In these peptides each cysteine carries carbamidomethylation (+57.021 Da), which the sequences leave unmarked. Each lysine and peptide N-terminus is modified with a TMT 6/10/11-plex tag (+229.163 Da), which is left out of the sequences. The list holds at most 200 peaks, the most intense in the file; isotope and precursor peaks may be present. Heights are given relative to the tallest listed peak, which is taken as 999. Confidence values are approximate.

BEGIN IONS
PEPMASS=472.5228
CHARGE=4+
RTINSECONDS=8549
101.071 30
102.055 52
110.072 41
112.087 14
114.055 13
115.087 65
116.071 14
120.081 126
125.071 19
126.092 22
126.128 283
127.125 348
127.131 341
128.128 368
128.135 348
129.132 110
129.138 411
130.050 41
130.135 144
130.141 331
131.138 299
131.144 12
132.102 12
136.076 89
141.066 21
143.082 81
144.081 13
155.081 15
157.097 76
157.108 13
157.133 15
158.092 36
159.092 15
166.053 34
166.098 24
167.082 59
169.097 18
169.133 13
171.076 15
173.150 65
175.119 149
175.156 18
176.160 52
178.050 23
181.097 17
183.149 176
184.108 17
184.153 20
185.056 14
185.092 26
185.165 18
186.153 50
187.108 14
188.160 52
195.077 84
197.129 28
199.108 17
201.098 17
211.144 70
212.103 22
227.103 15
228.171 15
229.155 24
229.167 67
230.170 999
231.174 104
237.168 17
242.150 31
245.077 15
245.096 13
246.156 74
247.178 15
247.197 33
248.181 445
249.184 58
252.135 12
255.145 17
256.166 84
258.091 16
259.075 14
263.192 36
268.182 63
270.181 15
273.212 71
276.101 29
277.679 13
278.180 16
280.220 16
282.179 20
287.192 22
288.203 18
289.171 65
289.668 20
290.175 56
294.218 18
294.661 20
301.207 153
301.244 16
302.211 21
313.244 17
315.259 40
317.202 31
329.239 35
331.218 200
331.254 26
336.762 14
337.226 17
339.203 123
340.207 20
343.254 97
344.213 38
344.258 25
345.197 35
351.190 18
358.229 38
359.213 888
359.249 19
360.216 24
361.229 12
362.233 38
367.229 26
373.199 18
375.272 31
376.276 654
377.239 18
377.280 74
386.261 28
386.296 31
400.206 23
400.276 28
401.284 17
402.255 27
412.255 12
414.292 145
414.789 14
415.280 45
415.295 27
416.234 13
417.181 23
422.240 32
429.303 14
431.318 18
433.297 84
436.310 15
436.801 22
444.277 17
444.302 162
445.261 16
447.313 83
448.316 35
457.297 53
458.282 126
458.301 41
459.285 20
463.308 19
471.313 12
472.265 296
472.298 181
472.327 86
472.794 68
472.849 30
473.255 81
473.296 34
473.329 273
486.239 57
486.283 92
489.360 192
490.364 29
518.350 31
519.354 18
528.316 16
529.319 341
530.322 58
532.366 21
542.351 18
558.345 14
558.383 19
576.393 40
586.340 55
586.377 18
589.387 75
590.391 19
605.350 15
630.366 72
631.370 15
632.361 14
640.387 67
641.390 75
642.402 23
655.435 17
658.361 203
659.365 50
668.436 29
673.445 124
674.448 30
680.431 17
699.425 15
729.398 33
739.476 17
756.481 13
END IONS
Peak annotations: y1 +K (376.276); y2 +I (489.360); y3 +S (576.393); y4 +P (673.445); y4++ (337.226); b1 +A (301.207); b2 +L (414.292); b3 +D (529.319); b4 +E (658.361); b5 +A (729.398); y1-NH3 (359.249); y3-H2O (558.383); y4-H2O (655.435); y5-CH4SO (756.481); a1 (273.212); a2 (386.296); a4 (630.366); int. API (282.179); int. PIQ (339.203); int. PIQM[Oxidation] (486.239); immonium Q (101.071); immonium E (102.055); whole tag (230.170); reporter (126.128); reporter (127.125); reporter (127.131); reporter (128.128); reporter (128.135); reporter (129.132); reporter (129.138); reporter (130.135); reporter (130.141); reporter (131.138); reporter (131.144); whole tag isotope (231.174); b1 isotope (302.211); int. PIQ isotope (340.207); y1 isotope (377.280); b2 isotope (415.295); y2 isotope (490.364); b3 isotope (530.322); a4 isotope (631.370); b4 isotope (659.365); y4 isotope (674.448)
Proposed peptide: ALDEAPIQM[Oxidation]PSIK (prob. 99%)
Modifications: oxidation on M9
Theoretical neutral mass: 1886.0589 Da
Share of listed intensity explained: 47%
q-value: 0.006
Precursor neutral mass: 1886.062 Da

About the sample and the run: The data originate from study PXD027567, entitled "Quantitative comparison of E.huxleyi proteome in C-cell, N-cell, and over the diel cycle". The analysed material came from Emiliania huxleyi. For digestion, trypsin was used. Instrument used: Q Exactive HF. Fragmentation used: HCD.